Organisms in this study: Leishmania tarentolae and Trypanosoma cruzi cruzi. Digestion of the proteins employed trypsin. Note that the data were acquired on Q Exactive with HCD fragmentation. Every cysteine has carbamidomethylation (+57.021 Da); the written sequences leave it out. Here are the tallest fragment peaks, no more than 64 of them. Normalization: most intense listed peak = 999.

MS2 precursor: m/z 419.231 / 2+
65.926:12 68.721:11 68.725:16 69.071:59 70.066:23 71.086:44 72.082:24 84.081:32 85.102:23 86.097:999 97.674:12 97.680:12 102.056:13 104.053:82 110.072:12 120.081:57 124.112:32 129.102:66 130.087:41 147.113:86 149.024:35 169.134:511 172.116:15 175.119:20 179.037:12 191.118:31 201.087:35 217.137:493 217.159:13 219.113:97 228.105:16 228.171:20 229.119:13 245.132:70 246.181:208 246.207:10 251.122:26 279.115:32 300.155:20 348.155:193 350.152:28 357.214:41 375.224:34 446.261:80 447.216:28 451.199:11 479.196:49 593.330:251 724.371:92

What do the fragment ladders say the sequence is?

The precursor is at m/z 419.231, its charge is 2+, and its neutral mass is 836.447 Da.

y series read C-terminus first; origin at water plus a proton (19.018):
y1 147.113: +128.095 = K
y2 246.181: +99.068 = V
y3 375.224: +129.043 = E
y4 446.261: +71.037 = A
y5 593.330: +147.069 = F
y6 724.371: +131.041 = M
MH+ - last y ion: 113.08 = L/I

Peptide matched to the spectrum: IMFAEVK, computed mass 836.447 Da. Telling L from I takes more than these masses.

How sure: 99%
Annotation:
- imm V, 72.082
- imm K-NH3, 84.081
- imm L/I, 86.097
- imm E, 102.056
- imm M, 104.053
- imm F, 120.081
- y1-H2O, 129.102
- y1-NH3, 130.087
- y1, 147.113
- int(FA-CO), 191.118
- int(AE), 201.087
- a2, 217.137
- int(FA), 219.113
- y2-H2O, 228.171
- int(EV), 229.119
- b2, 245.132
- y2, 246.181
- int(MF-CO), 251.122
- int(MF), 279.115
- int(AEV), 300.155
- int(FAE), 348.155
- int(MFA), 350.152
- y3-H2O, 357.214
- y3, 375.224
- y4, 446.261
- int(MFAE), 479.196
- y5, 593.330
- y6, 724.371